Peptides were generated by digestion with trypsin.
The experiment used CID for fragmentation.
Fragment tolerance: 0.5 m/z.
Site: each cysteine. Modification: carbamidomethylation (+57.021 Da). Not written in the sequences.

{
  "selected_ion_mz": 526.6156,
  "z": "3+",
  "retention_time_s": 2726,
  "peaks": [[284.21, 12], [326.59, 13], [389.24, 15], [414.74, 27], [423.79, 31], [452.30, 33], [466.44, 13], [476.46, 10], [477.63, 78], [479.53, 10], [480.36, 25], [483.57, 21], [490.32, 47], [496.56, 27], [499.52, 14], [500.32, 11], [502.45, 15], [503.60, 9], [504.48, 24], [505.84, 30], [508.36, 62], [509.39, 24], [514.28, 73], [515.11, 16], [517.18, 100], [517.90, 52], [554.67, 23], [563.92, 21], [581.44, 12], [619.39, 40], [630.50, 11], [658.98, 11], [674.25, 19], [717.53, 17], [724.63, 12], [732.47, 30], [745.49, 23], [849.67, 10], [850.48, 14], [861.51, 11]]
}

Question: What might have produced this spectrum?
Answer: VAR[Label:13C(6)15N(4)]DEK[Label:13C(6)15N(2)]ELETGFR[Label:13C(6)15N(4)]
Posterior probability: 99%
Runners-up: none

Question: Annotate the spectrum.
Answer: 389.24 y3, 414.74 b7-H2O^2 or y10^3, 423.79 b7^2, 452.30 b4, 480.36 b8^2, 490.32 y4, 499.52 y8^2, 563.92 y9^2, 581.44 b5, 619.39 y5, 717.53 b6, 732.47 y6, 861.51 y7

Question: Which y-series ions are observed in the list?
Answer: y3, y4, y5, y6, y7, y8 and y9.